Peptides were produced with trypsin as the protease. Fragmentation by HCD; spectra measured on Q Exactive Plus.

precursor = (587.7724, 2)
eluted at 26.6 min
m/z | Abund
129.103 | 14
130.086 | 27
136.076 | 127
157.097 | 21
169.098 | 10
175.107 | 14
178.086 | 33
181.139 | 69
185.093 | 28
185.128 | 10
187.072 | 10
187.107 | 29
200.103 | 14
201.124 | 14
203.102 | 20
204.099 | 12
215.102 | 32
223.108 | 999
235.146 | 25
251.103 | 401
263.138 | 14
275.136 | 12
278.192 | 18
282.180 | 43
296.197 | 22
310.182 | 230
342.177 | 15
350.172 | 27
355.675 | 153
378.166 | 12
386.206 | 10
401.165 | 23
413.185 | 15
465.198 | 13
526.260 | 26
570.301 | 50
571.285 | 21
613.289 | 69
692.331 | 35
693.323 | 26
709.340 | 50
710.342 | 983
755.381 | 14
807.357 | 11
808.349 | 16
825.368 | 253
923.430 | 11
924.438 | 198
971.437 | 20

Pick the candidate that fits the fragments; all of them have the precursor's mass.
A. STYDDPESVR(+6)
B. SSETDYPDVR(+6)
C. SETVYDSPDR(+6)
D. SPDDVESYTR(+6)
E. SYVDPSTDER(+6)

Option E: SYVDPSTDER(+6). The number of matched b and y ions is 1 for A, 1 for B, 1 for C, 2 for D and 12 for E.

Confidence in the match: high, 99%
Fragment ions: y(1) at 181.14 | y(2) at 310.18 | y(4) at 526.26 | y(5) at 613.29 | y(6) at 710.34 | y(6)(2+) at 355.68 | y(7) at 825.37 | y(7)(2+) at 413.19 | y(8) at 924.44 | b(2) at 251.10 | b(3) at 350.17 | b(4) at 465.20 | y(6)-H2O at 692.33 | y(7)-H2O at 807.36 | y(7)-NH3 at 808.35 | a(2) at 223.11 | internal PS-CO at 157.10 | internal PS at 185.09 | internal VD-CO at 187.11 | internal VD at 215.10 | internal YV-CO at 235.15 | internal YV at 263.14 | internal YVD at 378.17 | internal DPST at 401.17 | immonium Y at 136.08